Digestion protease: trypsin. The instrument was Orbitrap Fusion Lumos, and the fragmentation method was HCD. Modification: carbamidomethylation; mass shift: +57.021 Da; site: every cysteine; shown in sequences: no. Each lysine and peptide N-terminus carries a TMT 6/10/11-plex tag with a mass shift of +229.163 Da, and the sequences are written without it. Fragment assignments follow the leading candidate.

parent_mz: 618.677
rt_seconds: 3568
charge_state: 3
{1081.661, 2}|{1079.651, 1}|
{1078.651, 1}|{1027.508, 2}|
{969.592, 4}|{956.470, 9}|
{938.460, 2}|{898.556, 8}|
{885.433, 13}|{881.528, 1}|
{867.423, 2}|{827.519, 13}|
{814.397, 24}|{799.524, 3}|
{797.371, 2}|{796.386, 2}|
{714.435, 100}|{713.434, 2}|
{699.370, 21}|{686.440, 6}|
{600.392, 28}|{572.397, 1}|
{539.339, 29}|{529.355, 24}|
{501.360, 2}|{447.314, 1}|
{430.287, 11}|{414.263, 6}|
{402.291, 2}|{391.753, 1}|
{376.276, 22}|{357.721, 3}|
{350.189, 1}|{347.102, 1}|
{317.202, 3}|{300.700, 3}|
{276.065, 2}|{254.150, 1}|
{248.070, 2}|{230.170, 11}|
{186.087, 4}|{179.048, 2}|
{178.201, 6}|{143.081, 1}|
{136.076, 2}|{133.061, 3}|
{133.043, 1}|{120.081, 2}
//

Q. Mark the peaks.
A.
133.043  imm C(cam)
136.076  imm Y
143.081  internal-AA
186.087  internal-AN
230.170  whole tag
248.070  internal-N[+0.9840]C-CO
276.065  internal-N[+0.9840]C
317.202  b1
347.102  internal-AN[+0.9840]C
350.189  y3++
376.276  y1
402.291  a2
430.287  b2
501.360  a3
529.355  b3
539.339  y2
572.397  a4
600.392  b4
686.440  a5
699.370  y3
714.435  b5
796.386  y4-H2O
797.371  y4-NH3
799.524  a6
814.397  y4
827.519  b6
881.528  b7-NH3
885.433  y5
898.556  b7
956.470  y6
969.592  b8
1027.508  y7

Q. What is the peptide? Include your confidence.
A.
1) SLVANLAAAN[+0.9840]CYK [99%]

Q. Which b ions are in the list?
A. b1, b2, b3, b4, b5, b6, b7 and b8.

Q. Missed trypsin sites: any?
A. None were missed.

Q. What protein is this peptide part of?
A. Adenosine kinase (Adk, P55264), residues 149 to 161.

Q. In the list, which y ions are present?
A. y1, y2, y3, y4, y5, y6 and y7.